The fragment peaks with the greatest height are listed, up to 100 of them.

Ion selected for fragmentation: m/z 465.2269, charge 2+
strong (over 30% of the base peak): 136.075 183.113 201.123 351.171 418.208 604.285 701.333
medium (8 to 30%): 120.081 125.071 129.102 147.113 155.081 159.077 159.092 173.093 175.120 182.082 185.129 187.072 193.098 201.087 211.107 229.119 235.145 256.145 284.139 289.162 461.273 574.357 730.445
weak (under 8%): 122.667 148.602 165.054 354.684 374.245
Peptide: EVPWENR
How sure: 99%
Mods: none
Chemical formula: C41H60N12O13
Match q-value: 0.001
Source protein: Cystatin-SN (CST1, P01037)
Location: 124-130
Taxon: Homo sapiens
Measured neutral mass: 928.439 Da
Order not shown by the fragments: E1-V2
Interpreted peaks: 604.285: y4, 201.123: a2, 351.171: y5^2+, 701.333: y5, 418.208: y3, 289.162: y2, 159.092: imm. W, 284.139: internal PW, 229.119: b2, 256.145: internal PW-CO, 175.120: y1, 211.107: b2-H2O

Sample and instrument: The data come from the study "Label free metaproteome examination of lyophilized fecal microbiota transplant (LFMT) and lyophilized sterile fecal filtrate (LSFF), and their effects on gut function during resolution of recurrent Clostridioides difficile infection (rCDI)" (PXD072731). Source species: Homo sapiens. Metaproteomics of stool from recurrent Clostridioides difficile infection patients treated with lyophilized fecal microbiota transplant (LFMT) or lyophilized sterile fecal filtrate (LSFF), at baseline and 24 weeks after treatment. The investigational products themselves were also compared, split into soluble and insoluble fractions. The runs here appear to be the investigational product fractions. The protein sample was treated with trypsin for digestion. Instrument used: Orbitrap Exploris 480. Fragmentation used: HCD.